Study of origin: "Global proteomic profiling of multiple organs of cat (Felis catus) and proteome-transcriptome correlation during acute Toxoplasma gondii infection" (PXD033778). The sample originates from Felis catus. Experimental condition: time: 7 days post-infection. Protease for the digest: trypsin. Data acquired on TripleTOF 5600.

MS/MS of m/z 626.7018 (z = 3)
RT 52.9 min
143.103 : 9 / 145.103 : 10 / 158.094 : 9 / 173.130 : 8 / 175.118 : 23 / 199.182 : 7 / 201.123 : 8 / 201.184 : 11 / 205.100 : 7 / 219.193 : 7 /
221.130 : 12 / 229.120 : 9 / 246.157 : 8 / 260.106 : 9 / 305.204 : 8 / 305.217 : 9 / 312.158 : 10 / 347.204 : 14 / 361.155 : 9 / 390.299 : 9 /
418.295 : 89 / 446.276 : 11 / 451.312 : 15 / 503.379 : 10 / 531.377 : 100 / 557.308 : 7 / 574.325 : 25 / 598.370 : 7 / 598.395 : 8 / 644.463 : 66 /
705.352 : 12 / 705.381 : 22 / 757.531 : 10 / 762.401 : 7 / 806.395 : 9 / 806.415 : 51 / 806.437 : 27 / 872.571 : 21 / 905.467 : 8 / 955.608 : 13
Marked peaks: y_1-17 at 158.09; y_1 at 175.12; int(TV) at 201.12; y_2 at 246.16; int(MQ) at 260.11; y_3 at 347.20; int(TMQ) at 361.16; a_1 at 390.30; b_1 at 418.30; y_4 at 446.28; a_2 at 503.38; b_2 at 531.38; y_5-17 at 557.31; y_5 at 574.33; b_3 at 644.46; y_6 at 705.38; y_7 at 806.42; b_5 at 872.57; b_6-18 at 955.61
Matches:
* [iTRAQ8plex]-LLLLDTVTMQVTAR 99%
Modifications: an iTRAQ 8-plex tag on the N-terminus
Chemical formula: C76[13C]7H148N21[15N]O24S
Mass error: -6.8 ppm
Bonds covered: 11 of 13
Taxon: Felis catus